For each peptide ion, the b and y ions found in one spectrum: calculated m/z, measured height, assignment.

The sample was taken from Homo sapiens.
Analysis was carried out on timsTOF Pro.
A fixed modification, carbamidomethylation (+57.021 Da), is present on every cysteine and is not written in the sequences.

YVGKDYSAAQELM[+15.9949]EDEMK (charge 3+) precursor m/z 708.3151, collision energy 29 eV
407.193; I=23 (b7^2)
407.196; I=47 (y3)
448.255; I=100 (b4)
522.223; I=9 (y4)
801.361; I=47 (b14^2)
884.415; I=45 (b8)
923.396; I=35 (b16^2)
955.452; I=50 (b9)
980.437; I=47 (y17^2)
988.916; I=64 (b17^2)

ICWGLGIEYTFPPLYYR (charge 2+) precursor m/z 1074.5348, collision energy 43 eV
501.246; I=100 (y3)
517.223; I=25 (b4)
800.412; I=72 (b7)
808.435; I=26 (y6)
955.504; I=70 (y7)

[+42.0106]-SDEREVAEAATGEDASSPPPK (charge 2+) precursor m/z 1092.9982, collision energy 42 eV
341.218; I=73 (y3)
438.271; I=59 (y4)
525.303; I=35 (y5)
659.263; I=44 (b5)
683.372; I=73 (y7)
758.332; I=100 (b6)
958.411; I=71 (b8)
1100.485; I=53 (b10)
1201.533; I=8 (b11)
1227.585; I=67 (y13)

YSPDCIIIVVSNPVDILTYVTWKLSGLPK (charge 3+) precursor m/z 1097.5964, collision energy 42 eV
251.103; I=72 (b2)
463.182; I=53 (b4)
501.303; I=49 (y5)
623.213; I=38 (b5)
736.297; I=42 (b6)
849.381; I=65 (b7)
962.465; I=78 (b8)
965.556; I=70 (y17^2)
1022.578; I=57 (y18^2)
1061.534; I=18 (b9)
1066.094; I=77 (y19^2)
1115.628; I=16 (y20^2)
1128.678; I=30 (y10)
1160.602; I=49 (b10)
1165.162; I=100 (y21^2)
1221.704; I=59 (y22^2)
1278.246; I=43 (y23^2)
1291.741; I=49 (y11)

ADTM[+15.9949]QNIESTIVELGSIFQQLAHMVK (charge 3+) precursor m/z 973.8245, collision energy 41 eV
246.181; I=32 (y2)
288.119; I=66 (b3)
377.222; I=51 (y3)
435.154; I=27 (b4)
477.763; I=32 (y8^2)
514.281; I=47 (y4)
551.297; I=50 (y9^2)
563.213; I=68 (b5)
585.318; I=100 (y5)
651.355; I=64 (y11^2)
677.256; I=42 (b6)
679.866; I=28 (y12^2)
698.402; I=33 (y6)
736.408; I=32 (y13^2)
790.340; I=17 (b7)
826.460; I=20 (y7)
850.464; I=45 (y15^2)
907.006; I=33 (y16^2)
919.383; I=25 (b8)
954.519; I=63 (y8)
957.529; I=32 (y17^2)
1001.046; I=30 (y18^2)
1006.415; I=4 (b9)
1065.567; I=49 (y19^2)
1101.587; I=30 (y9)
1107.462; I=22 (b10)
1122.109; I=21 (y20^2)
1179.130; I=37 (y21^2)
1243.160; I=55 (y22^2)
1301.703; I=28 (y11)
1471.809; I=20 (y13)

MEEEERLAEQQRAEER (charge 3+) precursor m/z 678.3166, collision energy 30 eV
304.162; I=97 (y2)
458.733; I=78 (y7^2)
865.394; I=100 (b14^2)
929.915; I=81 (b15^2)
1045.502; I=86 (y8)
1117.483; I=79 (b9)

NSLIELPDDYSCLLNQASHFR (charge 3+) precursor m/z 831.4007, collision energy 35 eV
315.166; I=82 (b3)
322.187; I=34 (y2)
428.250; I=65 (b4)
430.212; I=45 (y7^2)
459.246; I=71 (y3)
543.296; I=60 (y9^2)
546.278; I=60 (y4)
557.293; I=7 (b5)
617.315; I=100 (y5)
670.377; I=11 (b6)
745.374; I=23 (y6)
748.359; I=45 (y12^2)
859.417; I=38 (y7)
911.912; I=99 (y15^2)
968.455; I=51 (y16^2)
972.501; I=49 (y8)
997.484; I=14 (b9)
1032.976; I=39 (y17^2)
1089.518; I=78 (y18^2)
1245.616; I=17 (y10)
1332.648; I=50 (y11)

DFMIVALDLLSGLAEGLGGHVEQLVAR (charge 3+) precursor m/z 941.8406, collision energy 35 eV
263.103; I=58 (b2)
394.143; I=42 (b3)
507.227; I=52 (b4)
533.294; I=97 (y10^2)
606.296; I=51 (b5)
677.333; I=40 (b6)
790.417; I=18 (b7)
803.439; I=28 (y16^2)
846.955; I=47 (y17^2)
903.497; I=58 (y18^2)
905.444; I=89 (b8)
1017.553; I=100 (y20^2)
1018.528; I=44 (b9)
1074.095; I=74 (y21^2)
1109.613; I=67 (y22^2)
1131.612; I=13 (b10)

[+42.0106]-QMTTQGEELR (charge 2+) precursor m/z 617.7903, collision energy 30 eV
288.203; I=94 (y2)
417.246; I=85 (y3)
504.212; I=35 (b4)
546.288; I=100 (y4)
632.271; I=37 (b5)
689.292; I=21 (b6)
818.335; I=36 (b7)
832.416; I=17 (y7)
933.464; I=48 (y8)
947.378; I=16 (b8)
1060.462; I=7 (b9)
1064.504; I=34 (y9)

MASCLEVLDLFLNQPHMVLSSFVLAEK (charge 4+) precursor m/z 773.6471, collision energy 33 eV
347.193; I=37 (y3)
460.277; I=59 (y4)
559.345; I=26 (y5)
563.232; I=20 (b5)
680.868; I=63 (y12^2)
692.274; I=62 (b6)
706.413; I=93 (y6)
729.395; I=66 (y13^2)
791.343; I=55 (b7)
793.424; I=51 (y14^2)
793.445; I=76 (y7)
850.445; I=14 (y15^2)
880.477; I=20 (y8)
904.427; I=100 (b8)
906.987; I=91 (y16^2)
980.522; I=81 (y17^2)
993.562; I=23 (y9)
1019.454; I=42 (b9)
1037.064; I=63 (y18^2)
1092.630; I=17 (y10)
1094.577; I=78 (y19^2)
1132.538; I=16 (b10)

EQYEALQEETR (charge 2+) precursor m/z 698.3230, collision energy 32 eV
405.209; I=73 (y3)
421.172; I=58 (b3)
534.252; I=69 (y4)
550.214; I=57 (b4)
621.251; I=94 (b5)
662.310; I=100 (y5)
775.394; I=42 (y6)
846.432; I=62 (y7)
975.474; I=29 (y8)
1138.537; I=62 (y9)

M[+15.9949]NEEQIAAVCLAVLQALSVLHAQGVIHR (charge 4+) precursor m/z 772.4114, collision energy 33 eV
262.086; I=39 (b2)
391.128; I=56 (b3)
520.171; I=100 (b4)
524.330; I=72 (y4)
581.352; I=36 (y5)
648.229; I=47 (b5)
665.391; I=65 (y12^2)
700.910; I=99 (y13^2)
761.313; I=61 (b6)
764.939; I=36 (y14^2)
780.448; I=66 (y7)
821.481; I=74 (y15^2)
832.351; I=51 (b7)
871.015; I=35 (y16^2)
903.388; I=45 (b8)
906.534; I=69 (y17^2)
963.076; I=39 (y18^2)
1002.456; I=59 (b9)
1043.091; I=61 (y19^2)
1128.144; I=64 (y21^2)
1400.812; I=46 (y13)

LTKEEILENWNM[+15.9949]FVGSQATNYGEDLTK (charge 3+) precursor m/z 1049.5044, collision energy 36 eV
472.277; I=65 (b4)
601.319; I=56 (b5)
714.403; I=100 (b6)
741.857; I=98 (y14^2)
825.399; I=95 (y7)
827.487; I=35 (b7)
882.437; I=76 (b14^2)
939.442; I=39 (y8)
954.464; I=64 (b16^2)
1040.490; I=38 (y9)
1054.012; I=58 (b18^2)
1239.585; I=38 (y11)
1383.639; I=57 (y13)

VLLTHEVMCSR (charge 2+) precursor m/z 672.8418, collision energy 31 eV
213.160; I=96 (b2)
326.244; I=62 (b3)
652.291; I=100 (y5)
1019.440; I=64 (y8)
1132.524; I=92 (y9)